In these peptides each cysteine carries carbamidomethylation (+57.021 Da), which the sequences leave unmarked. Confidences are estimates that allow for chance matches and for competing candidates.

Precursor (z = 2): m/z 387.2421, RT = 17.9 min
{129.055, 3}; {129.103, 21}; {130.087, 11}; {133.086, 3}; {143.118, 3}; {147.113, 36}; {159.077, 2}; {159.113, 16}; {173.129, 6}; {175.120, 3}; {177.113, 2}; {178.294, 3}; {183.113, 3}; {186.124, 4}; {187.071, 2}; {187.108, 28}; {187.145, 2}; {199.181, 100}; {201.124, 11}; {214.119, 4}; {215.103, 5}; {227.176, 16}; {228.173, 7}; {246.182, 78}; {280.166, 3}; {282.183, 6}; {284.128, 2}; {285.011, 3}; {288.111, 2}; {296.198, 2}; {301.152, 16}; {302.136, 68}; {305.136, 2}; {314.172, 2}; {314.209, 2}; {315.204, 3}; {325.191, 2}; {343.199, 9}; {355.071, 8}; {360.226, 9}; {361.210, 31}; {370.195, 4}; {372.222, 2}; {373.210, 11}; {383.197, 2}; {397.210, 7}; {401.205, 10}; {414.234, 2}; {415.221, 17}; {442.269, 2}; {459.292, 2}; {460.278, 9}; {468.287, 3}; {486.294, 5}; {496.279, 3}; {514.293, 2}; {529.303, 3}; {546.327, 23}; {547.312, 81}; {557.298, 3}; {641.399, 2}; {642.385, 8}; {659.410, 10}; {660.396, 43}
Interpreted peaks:
ion	m/z
y1	147.113
y2	246.182
y3	361.210
y4	460.278
y5	547.312
y6	660.396
b2	227.176
b3	314.209
y1-H2O	129.103
y1-NH3	130.087
y2-H2O	228.173
y3-H2O	343.199
y4-H2O	442.269
y5-H2O	529.303
y6-H2O	642.385
b3-H2O	296.198
a2	199.181
SV-CO internal	159.113
LS-CO internal	173.129
LS-H2O internal	183.113
SV internal	187.108
LS internal	201.124
VN[+0.9840] internal	215.103
SVN[+0.9840]-H2O internal	284.128
SVN[+0.9840] internal	302.136
VN[+0.9840]V internal	314.172
SVN[+0.9840]V internal	401.205
LSVN[+0.9840] internal	415.221
Peptide call: ILSVN[+0.9840]VK [confident]
PTMs: deamidation on N5 | Theoretical neutral mass: 772.4695 Da | Precursor error: +0.2 ppm | Share of listed intensity explained: 79% | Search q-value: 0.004 | Neutral mass: 772.470 Da

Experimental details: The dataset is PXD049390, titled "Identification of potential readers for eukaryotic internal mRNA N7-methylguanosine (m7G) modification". Species sampled: Homo sapiens. Sample details: strain: HepG2; material: cell lysate; extract: biotinylated RNA probe streptavidin pull-down; fraction: gel band 08. Digestion protease: trypsin. Instrument | Orbitrap Fusion Lumos.